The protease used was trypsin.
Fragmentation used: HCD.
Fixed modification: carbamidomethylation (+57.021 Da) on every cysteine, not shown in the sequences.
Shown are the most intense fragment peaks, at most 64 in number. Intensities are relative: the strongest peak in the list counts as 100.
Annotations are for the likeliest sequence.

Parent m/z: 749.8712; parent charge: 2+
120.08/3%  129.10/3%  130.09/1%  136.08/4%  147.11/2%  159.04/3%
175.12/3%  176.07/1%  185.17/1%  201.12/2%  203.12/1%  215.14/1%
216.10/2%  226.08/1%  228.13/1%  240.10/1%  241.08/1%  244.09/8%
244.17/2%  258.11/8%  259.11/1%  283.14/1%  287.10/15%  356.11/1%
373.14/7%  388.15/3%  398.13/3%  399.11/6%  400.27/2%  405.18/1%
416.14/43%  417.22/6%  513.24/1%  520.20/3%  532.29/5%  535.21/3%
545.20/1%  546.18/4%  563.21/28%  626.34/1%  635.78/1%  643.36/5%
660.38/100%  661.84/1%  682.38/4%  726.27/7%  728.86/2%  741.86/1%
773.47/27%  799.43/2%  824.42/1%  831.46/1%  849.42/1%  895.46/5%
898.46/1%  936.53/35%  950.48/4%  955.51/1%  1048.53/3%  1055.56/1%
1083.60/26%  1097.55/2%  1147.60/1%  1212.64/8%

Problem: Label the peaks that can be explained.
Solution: 147.11 y1 +K | 244.17 y2 +P | 400.27 y3 +R | 660.38 y5 +PY | 773.47 y6 +I | 936.53 y7 +Y | 1083.60 y8 +F | 1212.64 y9 +E | 159.04 b1 +[Carbamyl]-D | 287.10 b2 +Q | 416.14 b3 +E | 563.21 b4 +F | 726.27 b5 +Y | 129.10 y1-H2O | 130.09 y1-NH3 | 643.36 y5-NH3 | 398.13 b3-H2O | 399.11 b3-NH3 | 545.20 b4-H2O | 546.18 b4-NH3 | 259.11 a2 | 388.15 a3 | 535.21 a4 | 240.10 int. QE-H2O | 258.11 int. QE | 405.18 int. QEF | 417.22 int. PYR | 120.08 imm. F | 136.08 imm. Y

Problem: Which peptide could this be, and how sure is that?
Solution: [Carbamyl]-DQEFYIPYRPK
Match confidence: high, 99%

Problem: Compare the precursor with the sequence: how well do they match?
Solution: Taking 749.8699 as the calculated m/z, the error equals +1.7 ppm.

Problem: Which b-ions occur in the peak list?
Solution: b1, b2, b3, b4 and b5.

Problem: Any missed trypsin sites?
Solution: The peptide contains none.

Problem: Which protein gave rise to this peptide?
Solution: ATP-dependent RNA helicase DDX54 (DDX54, Q8TDD1), residues 677 to 687.